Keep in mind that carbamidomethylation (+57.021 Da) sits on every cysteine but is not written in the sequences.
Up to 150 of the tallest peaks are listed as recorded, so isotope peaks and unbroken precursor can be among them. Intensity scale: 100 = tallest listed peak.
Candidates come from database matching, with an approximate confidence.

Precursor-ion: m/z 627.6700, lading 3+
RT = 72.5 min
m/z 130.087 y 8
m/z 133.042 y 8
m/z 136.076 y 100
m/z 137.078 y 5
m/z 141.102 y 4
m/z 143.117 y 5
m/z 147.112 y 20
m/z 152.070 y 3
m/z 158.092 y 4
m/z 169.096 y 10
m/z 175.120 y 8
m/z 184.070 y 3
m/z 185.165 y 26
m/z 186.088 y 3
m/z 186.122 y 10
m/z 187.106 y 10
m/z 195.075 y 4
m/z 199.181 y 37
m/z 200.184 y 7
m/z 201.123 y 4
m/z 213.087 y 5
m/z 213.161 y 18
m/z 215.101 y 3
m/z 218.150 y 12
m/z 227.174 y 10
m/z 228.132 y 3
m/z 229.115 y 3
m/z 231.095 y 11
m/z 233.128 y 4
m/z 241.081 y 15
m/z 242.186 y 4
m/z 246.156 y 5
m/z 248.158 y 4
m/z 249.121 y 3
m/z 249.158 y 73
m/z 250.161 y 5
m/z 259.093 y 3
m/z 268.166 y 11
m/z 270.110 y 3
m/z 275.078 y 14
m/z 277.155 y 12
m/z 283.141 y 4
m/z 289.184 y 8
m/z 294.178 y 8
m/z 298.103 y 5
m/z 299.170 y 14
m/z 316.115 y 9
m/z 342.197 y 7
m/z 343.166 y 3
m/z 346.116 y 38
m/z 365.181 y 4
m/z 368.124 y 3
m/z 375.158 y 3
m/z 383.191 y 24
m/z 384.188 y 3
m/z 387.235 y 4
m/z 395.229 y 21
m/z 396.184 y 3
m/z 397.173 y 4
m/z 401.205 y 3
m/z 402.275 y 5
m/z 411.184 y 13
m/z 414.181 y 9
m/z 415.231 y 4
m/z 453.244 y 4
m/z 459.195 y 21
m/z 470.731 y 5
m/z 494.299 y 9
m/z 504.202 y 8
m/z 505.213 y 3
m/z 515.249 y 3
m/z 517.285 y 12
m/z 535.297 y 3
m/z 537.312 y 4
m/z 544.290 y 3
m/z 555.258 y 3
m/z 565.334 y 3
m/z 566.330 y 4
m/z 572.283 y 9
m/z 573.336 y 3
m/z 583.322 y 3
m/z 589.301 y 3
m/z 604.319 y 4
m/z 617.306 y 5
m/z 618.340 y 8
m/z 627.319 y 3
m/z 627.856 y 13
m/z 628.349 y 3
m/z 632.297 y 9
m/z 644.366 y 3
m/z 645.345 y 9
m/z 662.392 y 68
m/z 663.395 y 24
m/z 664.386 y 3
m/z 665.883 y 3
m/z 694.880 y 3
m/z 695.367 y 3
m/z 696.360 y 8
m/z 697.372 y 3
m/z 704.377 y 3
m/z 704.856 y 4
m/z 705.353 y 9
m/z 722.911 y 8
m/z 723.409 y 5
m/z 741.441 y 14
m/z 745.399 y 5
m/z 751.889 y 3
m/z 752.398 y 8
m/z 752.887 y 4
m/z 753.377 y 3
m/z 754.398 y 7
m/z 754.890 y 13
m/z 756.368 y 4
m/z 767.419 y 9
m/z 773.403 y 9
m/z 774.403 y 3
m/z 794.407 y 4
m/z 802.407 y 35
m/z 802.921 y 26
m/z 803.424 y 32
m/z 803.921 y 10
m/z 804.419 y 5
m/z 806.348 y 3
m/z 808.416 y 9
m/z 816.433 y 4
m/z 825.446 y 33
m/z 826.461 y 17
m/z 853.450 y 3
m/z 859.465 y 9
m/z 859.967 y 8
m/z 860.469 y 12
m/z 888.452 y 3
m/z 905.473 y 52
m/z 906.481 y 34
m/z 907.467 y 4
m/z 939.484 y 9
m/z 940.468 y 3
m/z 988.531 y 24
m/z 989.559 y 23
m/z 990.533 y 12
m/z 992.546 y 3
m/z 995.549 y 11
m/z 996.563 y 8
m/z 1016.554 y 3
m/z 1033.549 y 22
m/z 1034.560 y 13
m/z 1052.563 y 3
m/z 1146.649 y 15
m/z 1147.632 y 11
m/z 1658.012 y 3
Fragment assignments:
y(1) +K	147.11
y(2) +A	218.15
y(3) +A	289.18
y(4) +I	402.28
y(6) +NE	645.35
y(7) +Y	808.42
y(8) +P	905.47
y(8)(2+)	453.24
y(9) +K	1033.55
y(9)(2+)	517.29
y(10) +I	1146.65
y(12)(2+) +AL	665.88
y(13)(2+) +N	722.91
y(14)(2+) +C	802.92
y(15)(2+) +L	859.47
b(2) +YL	277.16
y(1)-NH3	130.09
y(2)-NH3	201.12
y(8)-NH3	888.45
y(9)-NH3	1016.55
y(14)-NH3(2+)	794.41
a(2)	249.16
internal NAL	299.17
internal CNA	346.12
Imm-C(cam)	133.04
Imm-Y	136.08
Imm-Y 13C	137.08
a(2) 13C	250.16
y(13)(2+) 13C	723.41
y(14)(2+) 13C	803.42
y(14)(2+) 13C2	803.92
y(14)(2+) 13C3	804.42
y(15)(2+) 13C	859.97
y(15)(2+) 13C2	860.47
y(8) 13C	906.48
y(9) 13C	1034.56
Sequence: YLCNALIKPYNEIAAK, confident, 99%
Chemical formula: C86H137N21O24S | Theoretical neutral mass: 1879.9866 Da | Precursor error: +0.8 ppm | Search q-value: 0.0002 | From protein: 5'-deoxynucleotidase YBR242W (YBR242W, P38331) | Location: 139-154 | Observed mass: 1879.988 Da | Order taken from the database: A5-L6, N11-E12

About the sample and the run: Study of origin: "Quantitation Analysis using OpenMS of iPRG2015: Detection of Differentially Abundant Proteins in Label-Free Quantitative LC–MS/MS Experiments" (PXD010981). Species: Saccharomyces cerevisiae. Sample conditions: strain: S288c (ATCC 204508); material: tryptic digest of whole cells with spiked-in protein digests; spike-in mixture: sample 1. Digestion of the proteins employed trypsin. The mass spectrometer used was Q Exactive, with HCD as the fragmentation method.